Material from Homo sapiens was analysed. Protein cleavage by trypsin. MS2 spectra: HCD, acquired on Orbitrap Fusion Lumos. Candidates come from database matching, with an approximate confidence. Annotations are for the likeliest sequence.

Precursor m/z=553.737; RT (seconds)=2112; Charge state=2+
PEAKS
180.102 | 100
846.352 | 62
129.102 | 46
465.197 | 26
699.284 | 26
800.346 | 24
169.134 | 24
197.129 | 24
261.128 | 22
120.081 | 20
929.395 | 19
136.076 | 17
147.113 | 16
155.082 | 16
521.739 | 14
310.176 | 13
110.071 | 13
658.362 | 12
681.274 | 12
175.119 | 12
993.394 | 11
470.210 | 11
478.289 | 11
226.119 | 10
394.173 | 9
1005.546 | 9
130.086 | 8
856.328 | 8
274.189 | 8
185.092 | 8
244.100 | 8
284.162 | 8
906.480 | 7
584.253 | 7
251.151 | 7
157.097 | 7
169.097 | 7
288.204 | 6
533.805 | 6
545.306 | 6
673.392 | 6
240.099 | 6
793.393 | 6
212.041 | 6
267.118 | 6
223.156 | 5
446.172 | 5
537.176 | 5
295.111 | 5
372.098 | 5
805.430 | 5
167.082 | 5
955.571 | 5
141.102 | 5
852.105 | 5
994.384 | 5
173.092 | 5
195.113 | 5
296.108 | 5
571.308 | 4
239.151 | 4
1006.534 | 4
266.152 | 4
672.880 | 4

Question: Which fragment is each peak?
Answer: 147.11: y1, 310.18: y2, 470.21: y3, 584.25: y4, 699.28: y5, 846.35: y6, 993.39: y7, 261.13: b2, 129.10: y1-H2O, 130.09: y1-NH3, 681.27: y5-H2O, 197.13: b2-CH4SO, 521.74: p-CH4SO++, 537.18: internal FS[+27.9949]NC[+57.0215], 120.08: imm. F, 136.08: imm. Y

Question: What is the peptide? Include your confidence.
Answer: LM[+15.9949]FS[+27.9949]NC[+57.0215]YK (0.90)

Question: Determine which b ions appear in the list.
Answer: b2.